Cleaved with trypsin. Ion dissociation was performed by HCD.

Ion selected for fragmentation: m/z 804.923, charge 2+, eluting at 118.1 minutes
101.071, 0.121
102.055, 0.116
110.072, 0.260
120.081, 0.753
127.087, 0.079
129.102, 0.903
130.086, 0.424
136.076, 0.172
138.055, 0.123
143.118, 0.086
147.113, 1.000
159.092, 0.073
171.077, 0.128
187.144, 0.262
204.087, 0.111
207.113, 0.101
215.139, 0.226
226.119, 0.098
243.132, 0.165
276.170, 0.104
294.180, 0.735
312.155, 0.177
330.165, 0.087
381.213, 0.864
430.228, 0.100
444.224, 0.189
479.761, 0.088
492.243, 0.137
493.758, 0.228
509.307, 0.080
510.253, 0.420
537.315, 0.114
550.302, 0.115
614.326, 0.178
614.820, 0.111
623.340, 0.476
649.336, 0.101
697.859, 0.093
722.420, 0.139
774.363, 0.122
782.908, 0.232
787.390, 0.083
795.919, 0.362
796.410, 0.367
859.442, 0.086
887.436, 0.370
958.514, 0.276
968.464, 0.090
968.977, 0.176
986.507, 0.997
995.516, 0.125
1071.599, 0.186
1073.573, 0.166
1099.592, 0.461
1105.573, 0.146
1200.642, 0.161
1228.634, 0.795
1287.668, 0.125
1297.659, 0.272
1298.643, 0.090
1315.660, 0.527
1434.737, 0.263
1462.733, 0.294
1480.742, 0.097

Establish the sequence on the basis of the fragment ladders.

With m/z 804.923 and charge 2+, the precursor has a neutral mass of 1607.831 Da.

In the y series, reading runs from the C-terminus and begins at water plus a proton (19.018):
y1 147.113: +128.095 = K
y2 294.180: +147.067 = F
y3 381.213: +87.033 = S
y4 510.253: +129.040 = E
y5 623.340: +113.087 = L/I
y 995.516: +372.176 = a gap consistent with W + W
Final y -> MH+: 613.32 = an unassigned stretch

b series (read from the N-terminus; start 1.007, a proton):
b2 215.139: +214.132 = a gap (could be L/I + T, in either order)
b 614.326: +399.187 = an unassigned stretch
b 774.363: +160.037 = C(+57.02)
b 887.436: +113.073 = L/I
b 986.507: +99.071 = V
b 1099.592: +113.085 = L/I
b 1228.634: +129.042 = E
b 1315.660: +87.026 = S
b 1462.733: +147.073 = F
Subtract the last b ion from the whole peptide (MH+, less water): 128.10 = K

Together the steps give (214.132 Da)(399.187 Da)C[+57.0215]LVLESFK, with each open stretch written as its mass. Any L could be I.

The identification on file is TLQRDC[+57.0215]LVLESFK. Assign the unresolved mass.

214.132: TL, 214.132 by calculation
399.187: QRD, 399.187 by calculation
The peptide's calculated mass is 1607.834 Da.

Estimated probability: 0.99
Fragment assignments: 147.11 = y1; 294.18 = y2; 381.21 = y3; 510.25 = y4; 623.34 = y5; 995.52 = y8; 697.86 = y11++; 215.14 = b2; 614.33 = b5; 774.36 = b6; 887.44 = b7; 444.22 = b7++; 986.51 = b8; 493.76 = b8++; 1099.59 = b9; 550.30 = b9++; 1228.63 = b10; 614.82 = b10++; 1315.66 = b11; 1462.73 = b12; 129.10 = y1-H2O; 130.09 = y1-NH3; 276.17 = y2-H2O; 492.24 = y4-H2O; 1297.66 = b11-H2O; 1298.64 = b11-NH3; 649.34 = b11-H2O++; 187.14 = a2; 859.44 = a7; 958.51 = a8; 1071.60 = a9; 1200.64 = a10; 1287.67 = a11; 1434.74 = a12; 795.92 = parent-H2O++; 796.41 = parent-NH3++; 243.13 = internal LE; 312.16 = internal LES-H2O; 330.17 = internal LES; 101.07 = imm(Q); 102.06 = imm(E); 120.08 = imm(F)